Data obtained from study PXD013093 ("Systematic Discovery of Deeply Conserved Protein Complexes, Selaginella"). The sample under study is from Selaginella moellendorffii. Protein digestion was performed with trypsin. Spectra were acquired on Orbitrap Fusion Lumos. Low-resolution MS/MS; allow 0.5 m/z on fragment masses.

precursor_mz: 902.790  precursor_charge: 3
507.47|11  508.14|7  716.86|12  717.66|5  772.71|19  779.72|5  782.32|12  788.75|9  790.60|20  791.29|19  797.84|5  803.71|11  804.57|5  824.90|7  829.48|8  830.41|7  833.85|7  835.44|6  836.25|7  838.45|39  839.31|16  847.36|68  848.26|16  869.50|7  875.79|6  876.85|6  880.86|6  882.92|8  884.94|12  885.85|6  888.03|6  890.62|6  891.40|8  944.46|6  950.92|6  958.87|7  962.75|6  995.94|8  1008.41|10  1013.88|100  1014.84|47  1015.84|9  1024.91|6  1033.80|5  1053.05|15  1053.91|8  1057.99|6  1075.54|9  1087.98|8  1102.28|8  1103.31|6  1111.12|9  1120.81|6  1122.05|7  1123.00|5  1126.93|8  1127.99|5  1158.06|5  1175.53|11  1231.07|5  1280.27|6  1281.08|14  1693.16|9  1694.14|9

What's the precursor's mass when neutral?
The value is 2705.348 Da, the product of (m/z − 1.00728) and 3.

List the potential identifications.
GTVVEADFYHANQFLPLSDDQIVK 0.90

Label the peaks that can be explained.
m/z 716.86: b13^2+
m/z 790.60: b14^2+
m/z 847.36: b15^2+
m/z 944.46: y16^2+
m/z 995.94: b18^2+
m/z 1053.05: b19^2+
m/z 1075.54: y18^2+
m/z 1175.53: y20^2+
m/z 1231.07: b22^2+
m/z 1281.08: b23^2+

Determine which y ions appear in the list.
y16, y18 and y20.

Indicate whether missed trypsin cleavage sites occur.
There are none.

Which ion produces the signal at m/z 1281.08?
The peak at m/z 1281.08 is the ion b23^2+, which here means the first 23 residues (GTVVEADFYHANQFLPLSDDQIV), charge 2+.